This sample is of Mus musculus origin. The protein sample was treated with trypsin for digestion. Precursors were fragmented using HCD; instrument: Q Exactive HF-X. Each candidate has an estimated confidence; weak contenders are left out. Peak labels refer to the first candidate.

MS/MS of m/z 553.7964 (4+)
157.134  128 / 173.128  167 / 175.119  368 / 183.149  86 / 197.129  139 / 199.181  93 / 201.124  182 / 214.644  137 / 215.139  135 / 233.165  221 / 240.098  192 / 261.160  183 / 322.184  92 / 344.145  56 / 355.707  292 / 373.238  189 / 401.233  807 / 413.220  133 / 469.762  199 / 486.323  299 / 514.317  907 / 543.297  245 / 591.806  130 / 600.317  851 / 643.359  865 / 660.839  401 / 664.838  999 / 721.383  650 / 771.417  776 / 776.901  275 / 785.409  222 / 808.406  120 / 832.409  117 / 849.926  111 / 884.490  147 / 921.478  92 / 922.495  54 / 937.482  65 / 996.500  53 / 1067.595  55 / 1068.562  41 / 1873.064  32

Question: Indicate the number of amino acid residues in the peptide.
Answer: Number of residues: 17.

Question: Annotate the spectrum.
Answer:
- 664.838: y10(2+)
- 514.317: b4
- 643.359: b5
- 600.317: y9(2+)
- 401.233: b3
- 771.417: b6
- 721.383: y11(2+)
- 175.119: y1
- 486.323: a4
- 355.707: y5(2+)
- 776.901: y12-NH3(2+)
- 543.297: y8(2+)
- 785.409: y12(2+)
- 233.165: int FL-CO
- 469.762: y7(2+)
- 373.238: a3
- 261.160: int FL
- 413.220: y6(2+)
- 591.806: y9-NH3(2+)
- 808.406: y6-NH3
- 849.926: y13(2+)
- 322.184: b5(2+)
- 1068.562: y8-NH3

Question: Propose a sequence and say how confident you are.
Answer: RMLIEQLENFLDEIHRR
P(correct): 0.99

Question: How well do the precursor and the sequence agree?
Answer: The error is -0.8 ppm, given a calculated m/z of 553.7968.